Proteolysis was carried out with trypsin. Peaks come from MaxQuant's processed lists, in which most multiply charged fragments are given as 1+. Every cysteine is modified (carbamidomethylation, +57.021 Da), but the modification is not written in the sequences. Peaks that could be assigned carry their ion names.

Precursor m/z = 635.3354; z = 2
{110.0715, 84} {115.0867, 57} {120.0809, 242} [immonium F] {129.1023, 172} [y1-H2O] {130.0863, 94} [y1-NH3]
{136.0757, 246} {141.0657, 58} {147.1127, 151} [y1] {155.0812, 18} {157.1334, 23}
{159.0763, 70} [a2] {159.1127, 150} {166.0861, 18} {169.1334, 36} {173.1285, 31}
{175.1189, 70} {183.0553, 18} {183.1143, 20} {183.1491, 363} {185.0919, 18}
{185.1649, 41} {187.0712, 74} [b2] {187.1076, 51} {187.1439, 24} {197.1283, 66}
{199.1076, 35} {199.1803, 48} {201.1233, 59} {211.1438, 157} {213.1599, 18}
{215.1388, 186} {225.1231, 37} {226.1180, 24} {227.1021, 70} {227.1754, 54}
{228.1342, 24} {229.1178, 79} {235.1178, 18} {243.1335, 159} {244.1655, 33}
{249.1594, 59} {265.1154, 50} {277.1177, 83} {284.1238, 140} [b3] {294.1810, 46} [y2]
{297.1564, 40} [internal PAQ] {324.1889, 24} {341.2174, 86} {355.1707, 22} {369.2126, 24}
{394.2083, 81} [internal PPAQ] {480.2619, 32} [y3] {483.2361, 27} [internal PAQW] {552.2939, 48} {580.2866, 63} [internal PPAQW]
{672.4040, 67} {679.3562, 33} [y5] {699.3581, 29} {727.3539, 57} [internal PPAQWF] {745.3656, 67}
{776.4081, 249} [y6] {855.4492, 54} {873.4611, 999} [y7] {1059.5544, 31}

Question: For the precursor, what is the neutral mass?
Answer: Subtract 1.00728 from the m/z and multiply the result by 2: 1268.656 Da.

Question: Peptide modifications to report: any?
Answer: Nope.

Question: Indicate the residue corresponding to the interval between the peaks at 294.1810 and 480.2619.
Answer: They sit 186.0809 apart, and that matches tryptophan (W) (residue mass 186.0793).

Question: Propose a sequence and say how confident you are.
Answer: GEPLPPAQWFK, 0.99

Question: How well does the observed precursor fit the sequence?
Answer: The mass error is +0.7 ppm, as the calculated m/z is 635.3350.

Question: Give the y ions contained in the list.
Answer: y1, y2, y3, y5, y6 and y7.